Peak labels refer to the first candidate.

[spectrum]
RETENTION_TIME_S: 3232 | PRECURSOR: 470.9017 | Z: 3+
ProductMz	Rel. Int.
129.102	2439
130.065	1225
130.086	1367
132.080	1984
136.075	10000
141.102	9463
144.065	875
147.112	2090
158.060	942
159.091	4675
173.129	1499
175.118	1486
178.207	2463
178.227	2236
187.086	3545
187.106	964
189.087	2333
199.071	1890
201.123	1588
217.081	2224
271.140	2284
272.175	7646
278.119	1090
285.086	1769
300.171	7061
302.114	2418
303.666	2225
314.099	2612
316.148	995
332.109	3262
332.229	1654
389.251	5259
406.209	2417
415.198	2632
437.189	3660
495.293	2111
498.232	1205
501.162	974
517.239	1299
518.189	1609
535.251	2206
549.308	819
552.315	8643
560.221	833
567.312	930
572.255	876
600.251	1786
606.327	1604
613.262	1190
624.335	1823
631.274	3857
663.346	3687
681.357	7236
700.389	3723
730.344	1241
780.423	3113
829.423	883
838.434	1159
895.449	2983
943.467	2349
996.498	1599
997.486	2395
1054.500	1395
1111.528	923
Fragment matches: 147.112 y1 +K, 389.251 y2 +K[GG], 552.315 y3 +Y, 681.357 y4 +E, 780.423 y5 +V, 895.449 y6 +D, 996.498 y7 +T, 1111.528 y8 +D, 300.171 b2 +LW, 415.198 b3 +D, 631.274 b5 +TD, 730.344 b6 +V, 129.102 y1-H2O, 130.086 y1-NH3, 663.346 y4-H2O, 498.232 b4-H2O, 613.262 b5-H2O, 272.175 a2, 189.087 DT-CO internal, 199.071 DT-H2O internal, 217.081 DT internal, 302.114 WD internal, 314.099 DTD-H2O internal, 316.148 TDV internal, 332.109 DTD internal, 406.209 YK[GG] internal, 517.239 EYK[GG]-H2O internal, 518.189 WDTD internal, 535.251 EYK[GG] internal, 136.075 imm(Y), 159.091 imm(W)
Best hit: LWDTDVEYK[GG]K (confidence 99%)
PTMs: a diglycine remnant of ubiquitin on K9 | Calculated monoisotopic mass: 1409.6827 Da | Precursor mass error: +0.4 ppm | Bond coverage: 8 of 9 | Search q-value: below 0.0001 | Observed mass: 1409.683 Da | Order not fixed by the main ion series: L1-W2

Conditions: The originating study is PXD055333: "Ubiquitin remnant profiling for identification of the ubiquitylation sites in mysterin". This one is from Homo sapiens. Sample conditions: strain: HEK293T; material: cells; genotype: mysterin RZ finger mutant (H4509A) overexpression; extract: K-ε-GG ubiquitin remnant peptide enrichment. The proteins were cleaved with trypsin. These are HCD spectra acquired on Orbitrap Fusion Lumos.